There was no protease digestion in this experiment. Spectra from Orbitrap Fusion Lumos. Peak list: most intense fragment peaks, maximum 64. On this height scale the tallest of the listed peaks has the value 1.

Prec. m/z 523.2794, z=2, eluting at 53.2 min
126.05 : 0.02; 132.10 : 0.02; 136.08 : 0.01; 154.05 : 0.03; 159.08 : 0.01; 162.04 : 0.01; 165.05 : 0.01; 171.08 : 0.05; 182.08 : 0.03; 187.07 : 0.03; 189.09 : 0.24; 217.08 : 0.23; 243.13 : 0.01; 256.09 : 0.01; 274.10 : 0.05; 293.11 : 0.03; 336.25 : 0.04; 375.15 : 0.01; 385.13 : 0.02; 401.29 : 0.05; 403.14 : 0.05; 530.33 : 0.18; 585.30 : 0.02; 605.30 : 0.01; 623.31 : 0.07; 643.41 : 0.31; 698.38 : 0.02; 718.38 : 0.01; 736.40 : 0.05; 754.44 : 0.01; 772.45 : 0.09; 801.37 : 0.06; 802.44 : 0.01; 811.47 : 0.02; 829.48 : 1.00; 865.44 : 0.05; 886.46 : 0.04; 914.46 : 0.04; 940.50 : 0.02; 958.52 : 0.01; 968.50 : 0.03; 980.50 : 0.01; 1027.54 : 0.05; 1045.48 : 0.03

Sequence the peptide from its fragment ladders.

The precursor sits at m/z 523.2794 with charge 2+, so the neutral mass is 1044.544 Da.

We read the y series from the C-terminus, starting from water plus a proton (19.018):
y1 132.10: +113.08 = L/I
y3 401.29: +269.19 = a gap consistent with L/I + R
y4 530.33: +129.04 = E
y5 643.41: +113.08 = L/I
y6 772.45: +129.04 = E
y7 829.48: +57.03 = G
y8 958.52: +129.04 = E
From the last y ion up to MH+: 87.03 = S

b-ion ladder, read starting at the N-terminus, from a single proton (1.007):
b2 217.08: +216.07 = a gap consistent with D + T, or E + S
b3 274.10: +57.02 = G
b4 403.14: +129.04 = E
b? 801.37: +398.23 = an unread stretch
b? 914.46: +113.09 = L/I
Remaining mass between the last b ion and MH+ - H2O: 113.08 = L/I

Given the precursor mass, the b ion at 801.37 and the y ion at 401.29 break bonds that are 156.10 apart: R

The match is SEGEIERLI (calculated mass 1044.545 Da). The ladders do not distinguish L from I.

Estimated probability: 99%
Matched peaks: 132.10 is y1; 159.08 is internal EG-28; 187.07 is internal EG; 189.09 is a2; 217.08 is b2; 243.13 is internal EI; 256.09 is b3-18; 274.10 is b3; 375.15 is a4; 385.13 is b4-18; 401.29 is y3; 403.14 is b4; 530.33 is y4; 643.41 is y5; 754.44 is y6-18; 772.45 is y6; 801.37 is b7; 811.47 is y7-18; 829.48 is y7; 886.46 is a8; 914.46 is b8; 940.50 is y8-18; 958.52 is y8